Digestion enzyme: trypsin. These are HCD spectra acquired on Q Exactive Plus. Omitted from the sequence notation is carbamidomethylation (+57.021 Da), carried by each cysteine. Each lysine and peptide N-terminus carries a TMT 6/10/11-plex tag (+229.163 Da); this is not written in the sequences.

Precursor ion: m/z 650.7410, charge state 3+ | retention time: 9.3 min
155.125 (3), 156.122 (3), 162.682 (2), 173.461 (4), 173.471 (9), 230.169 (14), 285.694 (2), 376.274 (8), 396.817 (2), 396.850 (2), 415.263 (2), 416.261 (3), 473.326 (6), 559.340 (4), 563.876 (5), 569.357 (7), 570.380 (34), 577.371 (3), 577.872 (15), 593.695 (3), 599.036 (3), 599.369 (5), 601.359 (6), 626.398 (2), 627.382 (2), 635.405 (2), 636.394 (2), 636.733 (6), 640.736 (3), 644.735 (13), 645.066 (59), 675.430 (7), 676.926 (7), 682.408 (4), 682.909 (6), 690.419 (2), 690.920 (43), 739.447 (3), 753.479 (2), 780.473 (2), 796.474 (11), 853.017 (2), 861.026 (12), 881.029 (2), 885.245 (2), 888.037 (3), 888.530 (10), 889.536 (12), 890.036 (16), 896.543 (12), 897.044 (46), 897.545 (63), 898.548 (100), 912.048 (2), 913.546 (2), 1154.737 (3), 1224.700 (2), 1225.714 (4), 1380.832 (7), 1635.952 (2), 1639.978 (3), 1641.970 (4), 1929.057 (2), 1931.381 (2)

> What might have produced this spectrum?
SQRPVKPEPPK
Assignment confidence: very strong, 99%

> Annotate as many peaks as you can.
| m/z | ion |
|---|---|
| 230.169 | whole tag |
| 285.694 | y(3)++ |
| 376.274 | y(1) |
| 473.326 | y(2) |
| 569.357 | b(6)-NH3++ |
| 570.380 | y(3) |
| 577.371 | y(6)++ |
| 577.872 | b(6)++ |
| 601.359 | b(3) |
| 626.398 | b(7)++ |
| 644.735 | p-H2O+++ |
| 645.066 | p-NH3+++ |
| 675.430 | y(8)++ |
| 690.920 | b(8)++ |
| 739.447 | b(9)++ |
| 753.479 | y(9)++ |
| 796.474 | y(5) |
| 1154.737 | b(6) |
| 1380.832 | b(8) |

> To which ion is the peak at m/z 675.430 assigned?
m/z 675.430 is due to y(8)++, that is, the last 8 residues (PVKPEPPK), charge 2+.

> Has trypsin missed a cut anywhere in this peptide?
None.

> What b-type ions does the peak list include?
b3, b6, b7, b8 and b9.

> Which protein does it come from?
Putative 60S ribosomal protein (CTHT_0070250, G0SHJ6, Chaetomium thermophilum), residues 121 to 131.